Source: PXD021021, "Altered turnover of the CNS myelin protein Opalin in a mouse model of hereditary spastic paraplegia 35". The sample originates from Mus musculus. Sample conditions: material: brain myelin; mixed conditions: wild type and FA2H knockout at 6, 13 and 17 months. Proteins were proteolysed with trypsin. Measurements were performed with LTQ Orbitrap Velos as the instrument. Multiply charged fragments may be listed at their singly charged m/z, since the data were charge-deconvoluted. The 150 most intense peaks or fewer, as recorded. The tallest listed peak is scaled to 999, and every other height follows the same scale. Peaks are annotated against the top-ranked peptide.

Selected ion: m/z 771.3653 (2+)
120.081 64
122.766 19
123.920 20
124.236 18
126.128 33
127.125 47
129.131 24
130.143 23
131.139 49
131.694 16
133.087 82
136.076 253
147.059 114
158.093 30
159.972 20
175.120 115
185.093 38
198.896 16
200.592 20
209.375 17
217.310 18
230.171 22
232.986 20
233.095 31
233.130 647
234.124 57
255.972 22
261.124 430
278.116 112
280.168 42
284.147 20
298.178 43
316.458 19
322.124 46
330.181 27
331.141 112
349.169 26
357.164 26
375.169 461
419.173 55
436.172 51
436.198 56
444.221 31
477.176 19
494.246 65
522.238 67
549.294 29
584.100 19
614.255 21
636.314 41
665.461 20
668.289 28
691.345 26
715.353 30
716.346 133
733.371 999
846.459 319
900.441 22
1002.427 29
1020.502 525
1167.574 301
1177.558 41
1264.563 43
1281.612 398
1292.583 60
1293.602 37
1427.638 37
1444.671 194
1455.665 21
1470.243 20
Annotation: [(175.120, "y1 +R"), (349.169, "y2 +C(+71.04)"), (436.198, "y3 +S"), (549.294, "y4 +L"), (636.314, "y5 +S"), (733.371, "y6 +P"), (846.459, "y7 +L"), (1020.502, "y8 +C(+71.04)"), (1167.574, "y9 +F"), (1281.612, "y10 +N"), (1444.671, "y11 +Y"), (261.124, "b2 +PY"), (375.169, "b3 +N"), (522.238, "b4 +F"), (158.093, "y1-NH3"), (419.173, "y3-NH3"), (715.353, "y6-H2O"), (716.346, "y6-NH3"), (1427.638, "y11-NH3"), (357.164, "b3-H2O"), (233.130, "a2"), (494.246, "a4"), (185.093, "int(PS)"), (278.116, "int(YN)"), (280.168, "int(LPS-H2O)"), (298.178, "int(LPS)"), (322.124, "int(FC(+71.04))"), (120.081, "F immonium"), (136.076, "Y immonium"), (126.128, "reporter"), (127.125, "reporter"), (129.131, "reporter"), (130.143, "reporter"), (131.139, "reporter")]
Top hit: PYNFC(+71.04)LPSLSC(+71.04)R 99%
Molecular formula: C68H104N18O19S2
Calculated monoisotopic mass: 1540.7167 Da
Explained intensity: 83%
Order taken from the database: none